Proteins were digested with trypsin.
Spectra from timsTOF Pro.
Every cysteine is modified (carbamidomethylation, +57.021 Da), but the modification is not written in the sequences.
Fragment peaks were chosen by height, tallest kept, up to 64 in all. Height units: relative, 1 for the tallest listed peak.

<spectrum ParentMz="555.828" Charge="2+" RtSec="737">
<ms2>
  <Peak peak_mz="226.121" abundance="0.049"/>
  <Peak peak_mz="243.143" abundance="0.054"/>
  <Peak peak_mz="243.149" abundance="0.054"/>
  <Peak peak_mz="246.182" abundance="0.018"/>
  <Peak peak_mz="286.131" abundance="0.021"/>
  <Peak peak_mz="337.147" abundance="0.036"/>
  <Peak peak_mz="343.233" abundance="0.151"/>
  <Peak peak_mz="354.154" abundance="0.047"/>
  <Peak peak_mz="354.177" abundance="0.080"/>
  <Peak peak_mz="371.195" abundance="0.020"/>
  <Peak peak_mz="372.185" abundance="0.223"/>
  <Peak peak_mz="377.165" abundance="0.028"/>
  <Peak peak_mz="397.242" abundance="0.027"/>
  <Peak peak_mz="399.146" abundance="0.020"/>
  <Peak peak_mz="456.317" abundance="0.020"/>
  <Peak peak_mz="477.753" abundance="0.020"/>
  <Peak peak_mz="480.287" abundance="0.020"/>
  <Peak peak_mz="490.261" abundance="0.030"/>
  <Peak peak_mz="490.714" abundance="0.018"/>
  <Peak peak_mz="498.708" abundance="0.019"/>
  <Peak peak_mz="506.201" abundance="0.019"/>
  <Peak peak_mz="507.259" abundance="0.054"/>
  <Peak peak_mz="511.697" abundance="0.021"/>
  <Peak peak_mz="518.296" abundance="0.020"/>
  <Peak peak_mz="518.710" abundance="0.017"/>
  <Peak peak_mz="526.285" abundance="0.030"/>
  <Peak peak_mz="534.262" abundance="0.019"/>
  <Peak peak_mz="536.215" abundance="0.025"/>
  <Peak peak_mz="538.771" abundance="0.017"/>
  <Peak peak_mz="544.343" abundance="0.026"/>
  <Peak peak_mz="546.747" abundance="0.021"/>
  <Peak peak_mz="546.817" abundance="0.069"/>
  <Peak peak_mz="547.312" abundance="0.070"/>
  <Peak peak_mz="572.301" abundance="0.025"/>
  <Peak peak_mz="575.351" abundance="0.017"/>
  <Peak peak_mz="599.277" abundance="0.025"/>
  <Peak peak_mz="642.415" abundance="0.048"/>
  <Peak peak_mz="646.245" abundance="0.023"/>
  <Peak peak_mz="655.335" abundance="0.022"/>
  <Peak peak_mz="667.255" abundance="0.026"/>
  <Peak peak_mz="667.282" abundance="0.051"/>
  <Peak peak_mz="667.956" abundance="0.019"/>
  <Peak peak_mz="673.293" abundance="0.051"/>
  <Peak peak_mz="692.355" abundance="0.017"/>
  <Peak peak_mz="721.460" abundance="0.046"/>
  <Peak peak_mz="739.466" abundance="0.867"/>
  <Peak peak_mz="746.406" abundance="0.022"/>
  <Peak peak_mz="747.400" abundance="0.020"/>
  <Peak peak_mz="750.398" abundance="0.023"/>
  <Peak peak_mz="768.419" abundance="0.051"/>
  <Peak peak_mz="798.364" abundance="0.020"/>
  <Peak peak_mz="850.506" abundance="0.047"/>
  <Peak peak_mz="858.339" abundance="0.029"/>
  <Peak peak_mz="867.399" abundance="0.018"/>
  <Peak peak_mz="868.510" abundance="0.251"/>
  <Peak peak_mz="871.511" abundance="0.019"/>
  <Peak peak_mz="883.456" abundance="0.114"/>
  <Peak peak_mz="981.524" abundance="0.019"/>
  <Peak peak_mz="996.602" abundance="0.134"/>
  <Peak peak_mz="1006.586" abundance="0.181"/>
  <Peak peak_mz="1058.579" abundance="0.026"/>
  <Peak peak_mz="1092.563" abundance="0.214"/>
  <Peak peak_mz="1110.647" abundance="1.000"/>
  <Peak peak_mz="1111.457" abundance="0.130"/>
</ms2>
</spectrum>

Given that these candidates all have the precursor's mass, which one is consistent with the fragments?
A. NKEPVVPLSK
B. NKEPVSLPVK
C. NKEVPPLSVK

NKEPVSLPVK, listed as B. Matching the b and y ions to the spectrum gives 6 for A, 11 for B and 6 for C.

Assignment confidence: 99%
Peaks accounted for: {"1110.647": "precursor+", "739.466": "y7+", "868.510": "y8+", "372.185": "b3+", "343.233": "y3+", "996.602": "y9+", "354.177": "b3-H2O+", "547.312": "precursor-NH3++", "546.817": "precursor-H2O++", "243.143": "b2+", "768.419": "b7+", "226.121": "b2-NH3+", "642.415": "y6+", "850.506": "y8-H2O+", "721.460": "y7-H2O+", "397.242": "int PVSL", "655.335": "b6+", "456.317": "y4+", "246.182": "y2+"}